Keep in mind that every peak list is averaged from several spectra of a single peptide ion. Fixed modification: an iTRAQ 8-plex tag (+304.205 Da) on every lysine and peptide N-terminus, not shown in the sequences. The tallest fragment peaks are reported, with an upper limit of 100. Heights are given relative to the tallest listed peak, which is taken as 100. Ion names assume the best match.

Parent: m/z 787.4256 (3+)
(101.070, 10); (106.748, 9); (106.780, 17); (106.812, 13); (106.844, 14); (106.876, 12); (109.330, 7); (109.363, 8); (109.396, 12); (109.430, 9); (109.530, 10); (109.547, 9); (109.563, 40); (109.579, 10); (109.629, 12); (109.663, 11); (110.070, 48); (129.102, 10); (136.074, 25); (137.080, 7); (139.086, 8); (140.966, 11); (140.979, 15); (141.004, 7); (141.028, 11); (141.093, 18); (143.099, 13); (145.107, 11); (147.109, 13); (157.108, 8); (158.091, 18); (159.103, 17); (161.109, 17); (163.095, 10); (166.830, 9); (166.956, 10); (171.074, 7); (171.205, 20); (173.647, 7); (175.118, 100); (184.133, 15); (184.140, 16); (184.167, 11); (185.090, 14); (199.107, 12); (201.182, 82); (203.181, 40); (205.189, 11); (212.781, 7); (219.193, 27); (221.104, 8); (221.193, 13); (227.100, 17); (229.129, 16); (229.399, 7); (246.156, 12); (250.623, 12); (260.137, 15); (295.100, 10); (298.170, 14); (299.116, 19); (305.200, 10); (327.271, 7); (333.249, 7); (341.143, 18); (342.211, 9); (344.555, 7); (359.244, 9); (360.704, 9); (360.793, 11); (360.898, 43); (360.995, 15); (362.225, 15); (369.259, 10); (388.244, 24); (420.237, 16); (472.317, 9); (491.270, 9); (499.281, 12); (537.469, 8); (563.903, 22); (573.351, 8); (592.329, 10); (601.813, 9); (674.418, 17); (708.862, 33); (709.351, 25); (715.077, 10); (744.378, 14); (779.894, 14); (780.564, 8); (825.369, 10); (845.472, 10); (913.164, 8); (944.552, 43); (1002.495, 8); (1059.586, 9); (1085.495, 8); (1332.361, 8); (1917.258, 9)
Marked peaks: y1 at 175.118, y2 at 246.156, y3 at 359.244, y4 at 472.317, y6 at 674.418, y9 at 944.552, y10 at 1059.586, b2 at 592.329, b8(2+) at 601.813, b10(2+) at 708.862, b11(2+) at 744.378, b12(2+) at 779.894, y1-H2O at 157.108, y1-NH3 at 158.091, y2-NH3 at 229.129, y3-NH3 at 342.211, int(PEN) at 341.143, Q immonium at 101.070, b10(2+) 13C at 709.351
Possible peptides: {"TWGGRPENVN[Deamidated]AAQTTLLAR": "99%"}
Calculated mass: 2359.2551 Da
Matched intensity: 25%
Source protein: Fructose-bisphosphate aldolase 2, chloroplastic (FBA2, Q944G9)
Residues: 348-366
Organism: Arabidopsis thaliana
Order taken from the database: T1-W2, G3-N8

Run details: Sample organism: Arabidopsis thaliana. Fragmented using HCD.